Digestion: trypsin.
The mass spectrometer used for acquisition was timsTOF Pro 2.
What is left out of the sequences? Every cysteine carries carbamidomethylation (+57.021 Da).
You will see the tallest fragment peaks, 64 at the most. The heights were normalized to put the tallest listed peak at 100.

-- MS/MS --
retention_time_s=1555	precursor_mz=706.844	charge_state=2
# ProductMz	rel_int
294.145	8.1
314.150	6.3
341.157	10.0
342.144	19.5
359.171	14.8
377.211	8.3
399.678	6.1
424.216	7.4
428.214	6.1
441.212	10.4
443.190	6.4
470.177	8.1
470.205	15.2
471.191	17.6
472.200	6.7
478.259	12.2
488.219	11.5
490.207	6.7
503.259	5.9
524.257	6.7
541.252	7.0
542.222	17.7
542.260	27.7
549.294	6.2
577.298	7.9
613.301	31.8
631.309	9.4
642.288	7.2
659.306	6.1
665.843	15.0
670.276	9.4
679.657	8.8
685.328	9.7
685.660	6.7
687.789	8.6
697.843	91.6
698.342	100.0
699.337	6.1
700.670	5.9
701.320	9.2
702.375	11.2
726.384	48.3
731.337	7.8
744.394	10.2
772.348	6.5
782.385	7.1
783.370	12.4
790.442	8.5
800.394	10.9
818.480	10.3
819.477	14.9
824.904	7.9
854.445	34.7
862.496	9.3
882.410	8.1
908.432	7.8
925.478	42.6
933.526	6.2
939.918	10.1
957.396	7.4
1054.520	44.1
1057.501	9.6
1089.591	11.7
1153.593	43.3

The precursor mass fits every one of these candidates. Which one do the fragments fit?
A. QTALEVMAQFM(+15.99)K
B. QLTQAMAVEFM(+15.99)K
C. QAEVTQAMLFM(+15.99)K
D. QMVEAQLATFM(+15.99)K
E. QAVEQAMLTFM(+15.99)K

Choice D, QMVEAQLATFM(+15.99)K.

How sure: 0.99
Assigned peaks:
- y2, 294.145
- b3-17, 342.144
- b3, 359.171
- int. VEAQ, 428.214
- y3, 441.212
- b4-18, 470.205
- b4-17, 471.191
- b4, 488.219
- y4-18, 524.257
- b5-18, 541.252
- b5-17, 542.222
- y4, 542.260
- y10^2, 577.298
- y5, 613.301
- b6-17, 670.276
- precursor-18^2, 697.843
- precursor-17^2, 698.342
- y6, 726.384
- b7-18, 782.385
- b7-17, 783.370
- y7-64, 790.442
- b7, 800.394
- y7, 854.445
- y8, 925.478
- y9, 1054.520
- y10-64, 1089.591
- y10, 1153.593